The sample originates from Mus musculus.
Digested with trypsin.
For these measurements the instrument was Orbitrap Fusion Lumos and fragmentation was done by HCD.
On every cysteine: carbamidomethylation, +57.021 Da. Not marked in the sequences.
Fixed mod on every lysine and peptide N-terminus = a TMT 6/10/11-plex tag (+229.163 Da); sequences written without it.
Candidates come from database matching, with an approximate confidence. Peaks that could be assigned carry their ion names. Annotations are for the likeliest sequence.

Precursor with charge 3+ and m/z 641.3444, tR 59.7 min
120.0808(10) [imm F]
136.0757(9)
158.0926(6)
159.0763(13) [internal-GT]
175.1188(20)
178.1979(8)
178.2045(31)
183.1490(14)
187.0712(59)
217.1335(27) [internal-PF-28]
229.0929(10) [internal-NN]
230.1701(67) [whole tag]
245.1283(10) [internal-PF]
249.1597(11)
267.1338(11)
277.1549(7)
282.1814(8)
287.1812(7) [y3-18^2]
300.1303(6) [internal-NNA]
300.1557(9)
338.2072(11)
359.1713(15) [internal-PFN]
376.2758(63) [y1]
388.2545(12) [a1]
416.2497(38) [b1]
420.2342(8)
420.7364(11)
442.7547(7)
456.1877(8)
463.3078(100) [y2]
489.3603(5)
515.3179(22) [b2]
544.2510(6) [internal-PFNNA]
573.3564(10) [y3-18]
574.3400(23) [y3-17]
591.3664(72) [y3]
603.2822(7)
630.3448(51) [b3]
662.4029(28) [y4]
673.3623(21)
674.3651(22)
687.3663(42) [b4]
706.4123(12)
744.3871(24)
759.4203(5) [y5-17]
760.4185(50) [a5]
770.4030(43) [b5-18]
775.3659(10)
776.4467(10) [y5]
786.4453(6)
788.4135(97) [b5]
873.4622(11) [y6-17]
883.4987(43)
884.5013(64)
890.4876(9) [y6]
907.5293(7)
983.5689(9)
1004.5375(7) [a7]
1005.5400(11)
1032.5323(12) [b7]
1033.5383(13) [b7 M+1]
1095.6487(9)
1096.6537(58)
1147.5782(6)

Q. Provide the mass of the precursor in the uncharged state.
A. The m/z less the proton mass (1.00728), all multiplied by 3, is 1921.011 Da.

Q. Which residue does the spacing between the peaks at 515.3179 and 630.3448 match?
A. The two peaks differ by 115.0269; this matches aspartate (D), residue mass 115.0269.

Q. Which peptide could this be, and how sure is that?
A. WVDGTPFNNAQSK, probability 99%

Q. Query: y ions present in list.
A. y1, y2, y3, y4, y5 and y6.

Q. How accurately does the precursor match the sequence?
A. The calculated m/z equals 641.3439; accordingly, the error equals +0.7 ppm.